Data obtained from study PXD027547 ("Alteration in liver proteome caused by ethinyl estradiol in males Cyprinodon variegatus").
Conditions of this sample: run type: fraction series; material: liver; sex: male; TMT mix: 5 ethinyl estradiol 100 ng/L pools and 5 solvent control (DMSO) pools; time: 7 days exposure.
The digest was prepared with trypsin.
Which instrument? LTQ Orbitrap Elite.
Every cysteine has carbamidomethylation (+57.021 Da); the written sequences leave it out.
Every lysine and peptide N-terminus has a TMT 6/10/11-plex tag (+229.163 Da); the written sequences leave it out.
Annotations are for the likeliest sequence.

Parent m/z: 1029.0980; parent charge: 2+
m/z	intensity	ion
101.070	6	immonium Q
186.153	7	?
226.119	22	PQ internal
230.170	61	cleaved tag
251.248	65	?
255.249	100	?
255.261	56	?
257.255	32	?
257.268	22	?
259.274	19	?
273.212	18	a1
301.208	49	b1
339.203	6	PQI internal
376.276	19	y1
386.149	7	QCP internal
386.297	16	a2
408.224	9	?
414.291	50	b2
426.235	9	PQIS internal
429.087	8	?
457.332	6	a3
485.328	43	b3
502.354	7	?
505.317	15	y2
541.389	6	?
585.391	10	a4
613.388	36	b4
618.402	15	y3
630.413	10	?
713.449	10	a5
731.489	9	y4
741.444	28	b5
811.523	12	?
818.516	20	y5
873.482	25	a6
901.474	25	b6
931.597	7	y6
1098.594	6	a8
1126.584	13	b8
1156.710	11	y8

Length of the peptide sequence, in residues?
14 residues.

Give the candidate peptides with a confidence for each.
- ALAQQCPQISIIEK (confidence 99%)

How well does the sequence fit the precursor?
We calculate m/z 1029.0951, so the error is +2.8 ppm.

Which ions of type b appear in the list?
b1, b2, b3, b4, b5, b6 and b8.

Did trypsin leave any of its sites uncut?
None were missed.